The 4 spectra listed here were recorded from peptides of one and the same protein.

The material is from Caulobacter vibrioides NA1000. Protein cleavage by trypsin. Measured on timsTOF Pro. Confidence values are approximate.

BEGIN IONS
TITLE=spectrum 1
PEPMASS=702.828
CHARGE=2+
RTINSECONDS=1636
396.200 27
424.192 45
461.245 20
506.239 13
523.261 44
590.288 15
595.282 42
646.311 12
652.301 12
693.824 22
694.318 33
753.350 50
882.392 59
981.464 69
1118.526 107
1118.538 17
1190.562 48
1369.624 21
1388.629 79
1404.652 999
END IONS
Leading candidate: NTAHVEYETANR
Conf.: 0.99
Peak identities:
396.200,a(4)
424.192,b(4)
461.245,y(4)
506.239,b(5)-NH3
523.261,b(5)
590.288,y(5)
595.282,y(10)^2+
652.301,b(6)
693.824,prec-H2O^2+
694.318,prec-NH3^2+
753.350,y(6)
882.392,y(7)
981.464,y(8)
1118.526,y(9)
1404.652,prec

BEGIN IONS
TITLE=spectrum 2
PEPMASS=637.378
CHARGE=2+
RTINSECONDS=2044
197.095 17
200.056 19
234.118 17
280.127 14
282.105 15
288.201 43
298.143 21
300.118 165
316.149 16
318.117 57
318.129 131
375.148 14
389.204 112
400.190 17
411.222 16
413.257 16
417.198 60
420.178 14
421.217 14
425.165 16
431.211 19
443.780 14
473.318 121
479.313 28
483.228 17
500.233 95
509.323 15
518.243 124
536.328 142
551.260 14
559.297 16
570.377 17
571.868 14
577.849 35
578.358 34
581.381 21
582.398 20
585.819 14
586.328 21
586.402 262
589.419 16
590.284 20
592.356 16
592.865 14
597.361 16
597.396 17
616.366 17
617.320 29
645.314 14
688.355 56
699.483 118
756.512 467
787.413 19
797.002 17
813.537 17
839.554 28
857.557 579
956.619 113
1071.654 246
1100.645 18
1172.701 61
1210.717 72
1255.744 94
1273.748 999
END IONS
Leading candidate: TTDVTGIIK[Carbamidomethyl]LR
Conf.: 0.90
Peak identities:
288.201,y(2)
300.118,b(3)-H2O
316.149,int(TDV)
318.129,b(3)
389.204,a(4)
417.198,b(4)
473.318,y(3)
500.233,b(5)-H2O
518.243,b(5)
536.328,y(9)^2+
577.849,y(10)-H2O^2+
586.402,y(4)
688.355,b(7)
699.483,y(5)
756.512,y(6)
839.554,y(7)-H2O
857.557,y(7)
956.619,y(8)
1071.654,y(9)
1172.701,y(10)
1273.748,prec

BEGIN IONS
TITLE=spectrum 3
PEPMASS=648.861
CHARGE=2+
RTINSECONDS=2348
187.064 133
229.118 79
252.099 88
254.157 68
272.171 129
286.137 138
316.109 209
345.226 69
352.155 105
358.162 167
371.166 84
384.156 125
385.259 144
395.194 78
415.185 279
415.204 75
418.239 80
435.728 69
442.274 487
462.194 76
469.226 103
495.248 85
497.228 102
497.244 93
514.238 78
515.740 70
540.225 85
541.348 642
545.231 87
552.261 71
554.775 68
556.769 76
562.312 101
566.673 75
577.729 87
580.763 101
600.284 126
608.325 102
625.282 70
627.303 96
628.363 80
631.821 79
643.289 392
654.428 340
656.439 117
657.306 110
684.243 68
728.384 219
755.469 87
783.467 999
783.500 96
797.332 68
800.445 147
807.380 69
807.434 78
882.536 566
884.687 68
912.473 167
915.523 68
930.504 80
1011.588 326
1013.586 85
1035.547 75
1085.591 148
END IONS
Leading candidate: VGEEVEIVGIRP
Conf.: 0.99
Peak identities:
229.118,int(EV)
272.171,y(2)
286.137,b(3)
358.162,int(EEV)
385.259,y(3)
415.185,b(4)
442.274,y(4)
541.348,y(5)
562.312,y(10)-NH3^2+
625.282,b(6)-H2O
643.289,b(6)
654.428,y(6)
783.467,y(7)
882.536,y(8)
912.473,b(9)
1011.588,y(9)

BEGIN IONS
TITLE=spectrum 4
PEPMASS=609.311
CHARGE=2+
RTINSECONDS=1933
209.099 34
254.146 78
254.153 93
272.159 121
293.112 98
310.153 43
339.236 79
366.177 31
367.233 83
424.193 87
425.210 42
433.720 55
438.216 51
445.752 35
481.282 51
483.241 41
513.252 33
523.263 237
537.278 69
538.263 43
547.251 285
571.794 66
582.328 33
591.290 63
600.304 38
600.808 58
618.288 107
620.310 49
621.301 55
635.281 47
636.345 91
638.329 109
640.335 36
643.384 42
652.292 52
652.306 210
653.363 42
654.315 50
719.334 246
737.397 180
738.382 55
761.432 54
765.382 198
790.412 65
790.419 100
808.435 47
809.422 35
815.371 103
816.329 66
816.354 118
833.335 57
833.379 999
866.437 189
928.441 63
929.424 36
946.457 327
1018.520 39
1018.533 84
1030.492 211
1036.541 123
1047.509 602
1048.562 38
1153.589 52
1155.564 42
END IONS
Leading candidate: GITINTAHVEY
Conf.: 0.99
Peak identities:
254.153,b(3)-H2O
272.159,b(3)
293.112,y(2)-H2O
310.153,int(TAH)
366.177,int(HVE)
367.233,b(4)-H2O
424.193,int(NTAH)
547.251,y(4)
571.794,y(10)-H2O^2+
582.328,b(6)-H2O
600.304,prec-H2O^2+
618.288,y(5)
653.363,b(7)-H2O
719.334,y(6)
790.419,b(8)-H2O
808.435,b(8)
815.371,y(7)-H2O
816.354,y(7)-NH3
833.379,y(7)
946.457,y(8)
1018.533,b(10)-H2O
1030.492,y(9)-NH3
1036.541,b(10)
1047.509,y(9)

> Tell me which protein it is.
Elongation factor Tu (tufA, Q99QM0).

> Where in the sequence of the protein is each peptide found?
GITINTAHVEY (60-70), NTAHVEYETANR (64-75), VGEEVEIVGIRP (241-252), TTDVTGIIKLR (337-347).

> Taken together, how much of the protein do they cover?
Coverage: 39 of 396 residues, 10%.